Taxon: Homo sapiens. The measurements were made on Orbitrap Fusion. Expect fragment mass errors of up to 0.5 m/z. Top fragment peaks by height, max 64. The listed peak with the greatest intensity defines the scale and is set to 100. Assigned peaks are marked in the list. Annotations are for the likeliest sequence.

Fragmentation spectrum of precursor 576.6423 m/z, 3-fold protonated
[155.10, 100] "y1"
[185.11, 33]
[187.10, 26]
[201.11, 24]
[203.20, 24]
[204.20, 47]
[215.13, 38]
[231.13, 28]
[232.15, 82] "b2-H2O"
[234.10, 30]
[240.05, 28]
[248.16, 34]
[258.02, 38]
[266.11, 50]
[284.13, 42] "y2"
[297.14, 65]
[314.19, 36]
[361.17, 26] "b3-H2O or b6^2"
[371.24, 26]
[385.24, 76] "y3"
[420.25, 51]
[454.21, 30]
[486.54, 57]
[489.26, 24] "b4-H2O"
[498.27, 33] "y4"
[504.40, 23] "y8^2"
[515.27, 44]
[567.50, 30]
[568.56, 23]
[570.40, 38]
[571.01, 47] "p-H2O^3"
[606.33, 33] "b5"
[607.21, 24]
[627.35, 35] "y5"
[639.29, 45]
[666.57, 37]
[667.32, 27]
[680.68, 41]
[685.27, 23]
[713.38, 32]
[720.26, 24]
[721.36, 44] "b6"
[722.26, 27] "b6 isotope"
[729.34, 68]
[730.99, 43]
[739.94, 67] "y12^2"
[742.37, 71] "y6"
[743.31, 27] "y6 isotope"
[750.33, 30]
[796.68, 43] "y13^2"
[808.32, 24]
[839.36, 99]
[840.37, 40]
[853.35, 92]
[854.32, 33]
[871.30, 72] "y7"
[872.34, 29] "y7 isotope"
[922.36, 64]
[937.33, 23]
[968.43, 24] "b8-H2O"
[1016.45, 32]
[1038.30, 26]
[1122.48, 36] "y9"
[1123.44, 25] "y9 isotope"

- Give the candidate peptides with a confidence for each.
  {"K[Label:13C(6)15N(2)]IEQVDK[Label:13C(6)15N(2)]EDEITEK[Label:13C(6)15N(2)]": "confident"}

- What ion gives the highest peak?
  That peak, m/z 155.10, is y1: the last residue (K), charge 1+.

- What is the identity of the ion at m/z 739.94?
  It is y12^2 at m/z 739.94: the last 12 residues (EQVDKEDEITEK), charge 2+.

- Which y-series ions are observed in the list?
  y1, y2, y3, y4, y5, y6, y7, y8, y9, y12 and y13.